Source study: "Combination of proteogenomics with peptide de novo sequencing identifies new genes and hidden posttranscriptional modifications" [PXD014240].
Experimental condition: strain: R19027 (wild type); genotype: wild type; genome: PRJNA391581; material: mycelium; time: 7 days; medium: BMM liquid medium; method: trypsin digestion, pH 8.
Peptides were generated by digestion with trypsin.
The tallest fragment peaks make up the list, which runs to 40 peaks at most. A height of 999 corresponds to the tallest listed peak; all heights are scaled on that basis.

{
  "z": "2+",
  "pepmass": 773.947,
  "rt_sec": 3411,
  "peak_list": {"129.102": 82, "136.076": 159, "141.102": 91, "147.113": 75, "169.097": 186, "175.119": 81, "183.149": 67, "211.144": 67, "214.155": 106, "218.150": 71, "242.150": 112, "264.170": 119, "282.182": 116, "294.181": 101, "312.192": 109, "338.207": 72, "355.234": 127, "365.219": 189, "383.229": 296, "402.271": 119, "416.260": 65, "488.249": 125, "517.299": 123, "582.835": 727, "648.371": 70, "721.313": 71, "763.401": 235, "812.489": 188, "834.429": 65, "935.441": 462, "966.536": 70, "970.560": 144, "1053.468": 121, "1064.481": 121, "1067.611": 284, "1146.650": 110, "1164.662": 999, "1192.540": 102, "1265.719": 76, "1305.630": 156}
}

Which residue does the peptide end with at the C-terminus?
K, that is, lysine.

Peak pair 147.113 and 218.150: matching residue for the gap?
The spacing comes out at 71.037. That corresponds to alanine (A), residue mass 71.037.

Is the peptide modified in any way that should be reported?
Yes. Reportable: deamidation on N12.

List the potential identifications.
APLTPPGTPVVN[+0.9840]ALAK (prob. 99%)

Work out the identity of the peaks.
- 147.11: y1
- 218.15: y2
- 402.27: y4
- 517.30: y5
- 812.49: y8
- 970.56: y10
- 1067.61: y11
- 1164.66: y12
- 582.84: y12²⁺
- 1265.72: y13
- 169.10: b2
- 282.18: b3
- 383.23: b4
- 129.10: y1-H2O
- 1146.65: y12-H2O
- 264.17: b3-H2O
- 365.22: b4-H2O
- 141.10: a2
- 355.23: a4
- 183.15: internal PL-CO
- 211.14: internal PL
- 294.18: internal PLT-H2O
- 312.19: internal PLT

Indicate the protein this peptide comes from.
inositol-3-phosphate synthase (SMACR_06543, A0A8S8ZXD5), residues 495 to 510.

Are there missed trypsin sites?
No site was missed.